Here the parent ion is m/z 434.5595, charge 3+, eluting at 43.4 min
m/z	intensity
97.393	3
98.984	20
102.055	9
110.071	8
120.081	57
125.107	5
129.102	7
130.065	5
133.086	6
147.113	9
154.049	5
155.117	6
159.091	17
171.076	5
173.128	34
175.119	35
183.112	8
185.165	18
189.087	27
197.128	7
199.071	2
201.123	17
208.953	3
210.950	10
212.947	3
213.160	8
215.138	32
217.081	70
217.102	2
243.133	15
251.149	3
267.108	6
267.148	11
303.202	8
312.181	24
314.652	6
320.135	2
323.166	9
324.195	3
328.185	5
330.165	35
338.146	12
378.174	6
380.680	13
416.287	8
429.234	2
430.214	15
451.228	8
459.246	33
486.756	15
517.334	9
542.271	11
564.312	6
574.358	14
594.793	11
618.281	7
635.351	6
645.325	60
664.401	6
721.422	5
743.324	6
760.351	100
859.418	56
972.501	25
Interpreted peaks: 102.055 = immonium E; 110.071 = immonium H; 120.081 = immonium F; 159.091 = immonium W; 173.128 = a2; 175.119 = y1; 183.112 = b2-H2O; 185.165 = internal LV-CO; 189.087 = internal SE-CO; 199.071 = internal SE-H2O; 201.123 = b2; 213.160 = internal LV; 215.138 = internal EL-CO; 217.081 = internal SE; 243.133 = internal EL; 314.652 = y4-NH3++; 323.166 = y4++; 328.185 = internal LVD; 330.165 = b3; 380.680 = y5++; 429.234 = internal SELV; 430.214 = y6++; 459.246 = y3; 486.756 = y7++; 542.271 = y8-H2O++; 594.793 = y9++; 645.325 = y4; 743.324 = y5-NH3; 760.351 = y5; 859.418 = y6; 972.501 = y7
ID: LSELVDWFHR - 0.99
Mods: none
Elemental formula: C61H88N16O16
Calculated monoisotopic mass: 1300.6564 Da
Precursor mass error: +0.2 ppm
Share of listed intensity explained: 76%
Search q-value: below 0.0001
From protein: NADH dehydrogenase [ubiquinone] 1 alpha subcomplex subunit 9, mitochondrial (NEZAVI_LOCUS4084, A0A9P0H4D5)
Protein positions: 281-290
Protein's organism: Nezara viridula
Measured neutral mass: 1300.657 Da
Order not fixed by the main ion series: F8-H9
Probably co-isolated: EHALLAFTLGVK, charge 3, m/z 433.59; its peaks: 147.113 = y1; 267.108 = b2; 303.202 = y3; 338.146 = b3; 416.287 = y4; 451.228 = b4; 517.334 = y5; 564.312 = b5; 635.351 = b6; 664.401 = y6

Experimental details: Organism(s): Nezara viridula. Recorded for this sample: material: salivary glands; sex and stage: mature female; extract: soluble protein extract, trypsin digest. Proteolysis: trypsin. Instrument for these spectra: Q Exactive Plus.